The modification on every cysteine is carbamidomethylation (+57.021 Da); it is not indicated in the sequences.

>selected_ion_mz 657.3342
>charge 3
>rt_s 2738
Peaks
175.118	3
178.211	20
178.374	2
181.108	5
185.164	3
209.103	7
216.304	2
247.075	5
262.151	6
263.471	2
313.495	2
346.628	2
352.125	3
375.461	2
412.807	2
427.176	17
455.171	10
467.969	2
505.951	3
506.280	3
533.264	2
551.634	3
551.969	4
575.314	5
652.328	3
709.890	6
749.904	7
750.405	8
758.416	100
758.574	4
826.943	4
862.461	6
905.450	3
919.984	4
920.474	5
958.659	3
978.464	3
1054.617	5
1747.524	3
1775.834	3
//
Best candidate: MDAHPPRLFACSNKIGR
Assignment confidence: 0.90
Modified residues: only the fixed ones
Chemical formula: C84H136N28O23S2
Calculated monoisotopic mass: 1968.9775 Da
Precursor error: +1.7 ppm
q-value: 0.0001
What each peak is: 175.118 -> y1, 905.450 -> y8, 709.890 -> y12++, 758.416 -> y13++, 826.943 -> y14++, 551.634 -> y14+++, 862.461 -> y15++, 575.314 -> y15+++, 919.984 -> y16++, 247.075 -> b2, 455.171 -> b4, 533.264 -> b9++, 749.904 -> y13-NH3++, 427.176 -> a4, 181.108 -> internal AH-CO, 209.103 -> internal AH, 551.969 -> y14+++ 13C, 750.405 -> y13-NH3++ 13C

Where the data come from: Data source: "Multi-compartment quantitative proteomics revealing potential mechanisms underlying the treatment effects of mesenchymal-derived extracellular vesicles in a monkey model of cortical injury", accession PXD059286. Source organism: Macaca mulatta. Sample conditions: material: depleted plasma; health: cortical injury of primary motor cortex; time: 14 days after injury (before second infusion). The digest was prepared with trypsin. Acquired on Orbitrap Fusion Lumos with HCD.